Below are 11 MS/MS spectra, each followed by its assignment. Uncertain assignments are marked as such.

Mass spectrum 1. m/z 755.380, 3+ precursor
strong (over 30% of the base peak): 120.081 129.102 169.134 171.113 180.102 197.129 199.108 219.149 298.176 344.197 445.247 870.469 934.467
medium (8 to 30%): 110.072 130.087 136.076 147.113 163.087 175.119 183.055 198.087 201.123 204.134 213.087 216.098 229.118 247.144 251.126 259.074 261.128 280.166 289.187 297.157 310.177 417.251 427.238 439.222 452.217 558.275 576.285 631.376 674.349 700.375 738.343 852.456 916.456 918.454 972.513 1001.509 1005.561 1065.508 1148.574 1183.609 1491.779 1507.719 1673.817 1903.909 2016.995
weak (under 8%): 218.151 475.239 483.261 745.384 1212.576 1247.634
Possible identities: unknown

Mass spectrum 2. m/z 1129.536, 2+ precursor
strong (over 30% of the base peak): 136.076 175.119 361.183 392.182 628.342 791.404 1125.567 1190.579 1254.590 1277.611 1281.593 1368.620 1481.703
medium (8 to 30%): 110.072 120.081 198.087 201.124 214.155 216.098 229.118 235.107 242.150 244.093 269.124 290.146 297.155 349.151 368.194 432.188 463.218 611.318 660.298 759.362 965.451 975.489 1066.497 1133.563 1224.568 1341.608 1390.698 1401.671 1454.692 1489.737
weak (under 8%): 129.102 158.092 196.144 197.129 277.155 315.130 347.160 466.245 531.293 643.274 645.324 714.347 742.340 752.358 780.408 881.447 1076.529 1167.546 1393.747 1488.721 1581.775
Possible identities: unidentified

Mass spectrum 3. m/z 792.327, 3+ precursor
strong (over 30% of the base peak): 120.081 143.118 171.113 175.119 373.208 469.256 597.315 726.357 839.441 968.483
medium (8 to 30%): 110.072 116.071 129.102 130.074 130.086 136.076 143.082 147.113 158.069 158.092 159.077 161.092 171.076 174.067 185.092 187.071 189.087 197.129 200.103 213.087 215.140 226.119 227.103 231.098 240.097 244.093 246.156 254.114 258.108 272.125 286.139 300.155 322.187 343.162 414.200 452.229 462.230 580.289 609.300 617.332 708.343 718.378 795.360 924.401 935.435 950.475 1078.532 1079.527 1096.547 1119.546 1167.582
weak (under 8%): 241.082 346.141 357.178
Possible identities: not identified

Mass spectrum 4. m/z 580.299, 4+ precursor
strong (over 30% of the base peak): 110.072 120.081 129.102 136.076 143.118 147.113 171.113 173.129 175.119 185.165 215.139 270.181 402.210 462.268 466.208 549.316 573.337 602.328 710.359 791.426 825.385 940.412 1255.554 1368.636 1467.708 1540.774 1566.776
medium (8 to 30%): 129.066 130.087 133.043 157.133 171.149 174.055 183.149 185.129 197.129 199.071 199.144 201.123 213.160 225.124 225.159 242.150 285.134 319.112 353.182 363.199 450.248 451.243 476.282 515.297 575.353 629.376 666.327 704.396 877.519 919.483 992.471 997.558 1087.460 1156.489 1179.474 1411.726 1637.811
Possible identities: {"QLVSRPDVVEMYDVTARDPK": "weak, 45%", "something else": "weak, 55%"}
Peak identities:
147.113  y1
515.297  y4
451.243  y8++
1637.811  y14
242.150  b2
129.102  y1-H2O
130.087  y1-NH3
225.124  b2-NH3
136.076  immonium Y

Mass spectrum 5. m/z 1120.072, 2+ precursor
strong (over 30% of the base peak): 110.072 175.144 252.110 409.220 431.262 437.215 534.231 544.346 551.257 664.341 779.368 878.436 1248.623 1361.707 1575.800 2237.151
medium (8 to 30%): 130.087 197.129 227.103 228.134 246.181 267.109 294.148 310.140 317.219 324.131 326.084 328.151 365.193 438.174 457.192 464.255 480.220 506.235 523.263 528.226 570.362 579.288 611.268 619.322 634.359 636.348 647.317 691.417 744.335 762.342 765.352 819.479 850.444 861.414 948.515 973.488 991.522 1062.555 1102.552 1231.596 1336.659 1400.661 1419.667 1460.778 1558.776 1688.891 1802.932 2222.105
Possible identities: {"KATEYIDGIGQNESVDMIKK": "weak, 45%", "something else": "weak, 55%"}
Peak identities:
634.359  y5
1248.623  y11
1361.707  y12
878.436  b8
991.522  b9
1419.667  b13
130.087  y1-NH3
1231.596  y11-NH3
973.488  b9-H2O

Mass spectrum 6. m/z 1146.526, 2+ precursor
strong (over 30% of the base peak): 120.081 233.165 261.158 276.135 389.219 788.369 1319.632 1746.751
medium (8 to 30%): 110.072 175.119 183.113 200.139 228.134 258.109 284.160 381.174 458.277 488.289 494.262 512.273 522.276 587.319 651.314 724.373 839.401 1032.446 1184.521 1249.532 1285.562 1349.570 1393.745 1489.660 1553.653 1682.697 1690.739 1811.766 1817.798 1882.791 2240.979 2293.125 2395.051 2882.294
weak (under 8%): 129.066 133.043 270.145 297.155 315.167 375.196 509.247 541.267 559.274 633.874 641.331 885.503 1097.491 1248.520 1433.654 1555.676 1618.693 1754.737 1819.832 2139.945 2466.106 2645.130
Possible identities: not identified

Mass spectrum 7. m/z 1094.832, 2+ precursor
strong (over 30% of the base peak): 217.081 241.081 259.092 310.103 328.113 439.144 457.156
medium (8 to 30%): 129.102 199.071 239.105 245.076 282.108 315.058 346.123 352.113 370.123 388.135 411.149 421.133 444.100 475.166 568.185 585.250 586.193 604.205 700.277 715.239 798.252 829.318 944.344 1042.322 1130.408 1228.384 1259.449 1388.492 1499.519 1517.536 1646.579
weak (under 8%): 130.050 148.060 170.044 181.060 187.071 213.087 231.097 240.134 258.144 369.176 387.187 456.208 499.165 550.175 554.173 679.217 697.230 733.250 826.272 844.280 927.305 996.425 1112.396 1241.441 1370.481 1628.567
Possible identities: no confident match

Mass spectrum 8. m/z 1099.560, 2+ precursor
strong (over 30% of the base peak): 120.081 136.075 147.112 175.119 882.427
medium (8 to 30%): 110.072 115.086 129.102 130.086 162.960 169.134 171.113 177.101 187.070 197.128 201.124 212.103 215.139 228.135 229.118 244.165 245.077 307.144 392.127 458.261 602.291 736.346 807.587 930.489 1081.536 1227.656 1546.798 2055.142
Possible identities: unknown

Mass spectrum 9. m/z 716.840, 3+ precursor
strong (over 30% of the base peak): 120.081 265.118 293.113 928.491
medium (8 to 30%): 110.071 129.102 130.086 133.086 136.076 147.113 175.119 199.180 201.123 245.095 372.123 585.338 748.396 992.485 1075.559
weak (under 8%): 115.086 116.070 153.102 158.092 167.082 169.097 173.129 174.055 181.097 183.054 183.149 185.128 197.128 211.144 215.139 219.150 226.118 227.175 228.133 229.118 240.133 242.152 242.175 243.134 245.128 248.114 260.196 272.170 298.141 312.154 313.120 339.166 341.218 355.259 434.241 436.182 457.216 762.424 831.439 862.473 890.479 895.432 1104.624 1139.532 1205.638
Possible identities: not identified

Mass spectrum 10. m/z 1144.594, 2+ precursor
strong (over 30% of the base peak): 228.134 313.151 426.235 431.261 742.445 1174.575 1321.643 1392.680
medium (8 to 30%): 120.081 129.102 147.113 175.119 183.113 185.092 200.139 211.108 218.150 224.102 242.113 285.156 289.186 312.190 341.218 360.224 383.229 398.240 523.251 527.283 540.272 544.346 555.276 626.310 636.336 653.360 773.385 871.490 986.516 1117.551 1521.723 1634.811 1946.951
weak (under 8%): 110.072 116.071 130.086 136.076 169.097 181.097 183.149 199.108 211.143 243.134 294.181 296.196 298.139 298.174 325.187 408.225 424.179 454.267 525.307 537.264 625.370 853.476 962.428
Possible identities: unknown

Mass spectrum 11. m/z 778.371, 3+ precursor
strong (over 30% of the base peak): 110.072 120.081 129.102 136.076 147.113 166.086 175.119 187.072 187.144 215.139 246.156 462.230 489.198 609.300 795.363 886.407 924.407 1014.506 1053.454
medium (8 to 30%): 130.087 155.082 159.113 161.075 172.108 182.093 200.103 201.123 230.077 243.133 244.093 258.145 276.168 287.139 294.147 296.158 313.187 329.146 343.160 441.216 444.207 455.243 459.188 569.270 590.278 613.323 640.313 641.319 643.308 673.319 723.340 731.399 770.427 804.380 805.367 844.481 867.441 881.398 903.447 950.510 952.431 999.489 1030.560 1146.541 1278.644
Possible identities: {"M[Oxidation]M[Oxidation]HPYIIDTSLLYNFTGER": "strong, 85%", "something else": "very weak, 15%"}
Bonds covered: 6 of 18
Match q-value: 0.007
Peak identities:
175.119  y1
462.230  y4
609.300  y5
723.340  y6
886.407  y7
999.489  y8
110.072  immonium H
120.081  immonium F
136.076  immonium Y

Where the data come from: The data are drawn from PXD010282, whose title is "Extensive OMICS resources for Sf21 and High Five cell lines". Species in the dataset: Spodoptera frugiperda and Trichoplusia ni. The peptides come from proteins digested with trypsin. Where isotope peaks gave a fragment's charge, it was converted to its singly charged m/z.